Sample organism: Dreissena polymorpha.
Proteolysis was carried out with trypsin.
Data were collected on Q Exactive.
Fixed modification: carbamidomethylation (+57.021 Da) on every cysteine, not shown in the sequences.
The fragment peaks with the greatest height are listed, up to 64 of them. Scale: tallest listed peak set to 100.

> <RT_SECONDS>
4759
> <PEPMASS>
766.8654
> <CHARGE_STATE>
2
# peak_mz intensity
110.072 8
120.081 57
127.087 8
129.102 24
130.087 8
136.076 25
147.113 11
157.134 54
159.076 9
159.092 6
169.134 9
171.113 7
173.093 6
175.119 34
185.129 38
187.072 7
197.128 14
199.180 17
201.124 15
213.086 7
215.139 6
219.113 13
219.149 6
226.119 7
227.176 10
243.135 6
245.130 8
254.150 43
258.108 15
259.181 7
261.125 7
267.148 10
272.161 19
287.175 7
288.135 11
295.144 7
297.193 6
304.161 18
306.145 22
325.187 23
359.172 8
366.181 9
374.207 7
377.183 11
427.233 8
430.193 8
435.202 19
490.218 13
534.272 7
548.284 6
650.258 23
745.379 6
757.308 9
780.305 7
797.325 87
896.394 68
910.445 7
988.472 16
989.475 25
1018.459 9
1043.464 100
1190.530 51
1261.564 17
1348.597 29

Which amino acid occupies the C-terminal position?
R = arginine.

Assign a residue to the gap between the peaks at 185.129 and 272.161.
That is a gap of 87.032, so it matches serine (S) (residue mass 87.032).

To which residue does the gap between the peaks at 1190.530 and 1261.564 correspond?
A gap of 71.034 fits alanine (A), residue mass 71.037.

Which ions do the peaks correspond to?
[(175.12, "y1 +R"), (304.16, "y2 +E"), (650.26, "y5 +CGE"), (797.33, "y6 +F"), (896.39, "y7 +V"), (1043.46, "y8 +F"), (1190.53, "y9 +F"), (1261.56, "y10 +A"), (1348.60, "y11 +S"), (185.13, "b2 +AL"), (272.16, "b3 +S"), (780.31, "y6-17"), (254.15, "b3-18"), (325.19, "b4-18"), (157.13, "a2"), (159.08, "internal SA"), (187.07, "internal GE"), (201.12, "internal LS"), (219.11, "internal AF"), (267.15, "internal FF-28"), (288.14, "internal SAF-18"), (295.14, "internal FF"), (306.15, "internal SAF"), (366.18, "internal AFF"), (120.08, "immonium F")]

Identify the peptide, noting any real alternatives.
- ALSAFFVFCGEER (prob. 0.99)